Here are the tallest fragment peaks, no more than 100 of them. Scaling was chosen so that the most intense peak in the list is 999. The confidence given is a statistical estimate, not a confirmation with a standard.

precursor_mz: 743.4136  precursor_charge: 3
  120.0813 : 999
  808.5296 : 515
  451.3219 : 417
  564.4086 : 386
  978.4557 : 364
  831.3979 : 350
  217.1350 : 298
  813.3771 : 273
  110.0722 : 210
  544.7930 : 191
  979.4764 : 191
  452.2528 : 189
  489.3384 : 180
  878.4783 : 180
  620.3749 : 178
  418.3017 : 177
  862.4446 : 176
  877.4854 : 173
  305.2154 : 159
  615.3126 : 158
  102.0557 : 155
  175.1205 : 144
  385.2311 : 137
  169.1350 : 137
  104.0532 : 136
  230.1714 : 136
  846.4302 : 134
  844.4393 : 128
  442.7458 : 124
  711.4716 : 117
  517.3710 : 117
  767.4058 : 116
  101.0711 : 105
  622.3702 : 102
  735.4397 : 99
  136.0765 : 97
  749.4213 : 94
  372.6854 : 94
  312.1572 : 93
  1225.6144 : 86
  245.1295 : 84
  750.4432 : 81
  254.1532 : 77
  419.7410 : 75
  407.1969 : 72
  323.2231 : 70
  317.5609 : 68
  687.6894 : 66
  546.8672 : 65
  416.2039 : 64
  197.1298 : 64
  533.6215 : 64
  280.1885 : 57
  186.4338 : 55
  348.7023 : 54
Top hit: [TMTpro]-M[Oxidation]YESFIESLPFLK[TMTpro]
ID confidence: near certain
Could also be: -
Molecular formula: C93[13C]14H164N16[15N]4O28S | Calculated monoisotopic mass: 2227.2096 Da | Precursor mass error: +4.2 ppm | Source protein: cAMP-dependent protein kinase type II-beta regulatory subunit (Prkar2b, P31324) | Location: 264-276 | Measured neutral mass: 2227.219 Da
Fragment ions:
- imm. E, 102.0557
- imm. M, 104.0532
- imm. F, 120.0813
- imm. Y, 136.0765
- int. PF-CO, 217.1350
- int. PF, 245.1295
- tag ion, 305.2154
- y1, 451.3219
- b1, 452.2528
- y2, 564.4086
- b2, 615.3126
- y3, 711.4716
- y4, 808.5296
- b4-H2O, 813.3771
- b4, 831.3979
- b5, 978.4557

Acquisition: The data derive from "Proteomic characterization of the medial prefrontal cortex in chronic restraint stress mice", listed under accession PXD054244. Derived from Mus musculus. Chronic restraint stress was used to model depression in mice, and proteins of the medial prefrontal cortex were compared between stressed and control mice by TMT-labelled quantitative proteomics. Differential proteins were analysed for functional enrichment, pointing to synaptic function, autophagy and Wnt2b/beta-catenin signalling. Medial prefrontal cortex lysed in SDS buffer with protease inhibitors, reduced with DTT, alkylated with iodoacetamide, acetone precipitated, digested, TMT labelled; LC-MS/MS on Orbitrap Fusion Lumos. Recorded for this sample: material: medial prefrontal cortex. The digestion used trypsin. Instrument = Orbitrap Fusion Lumos.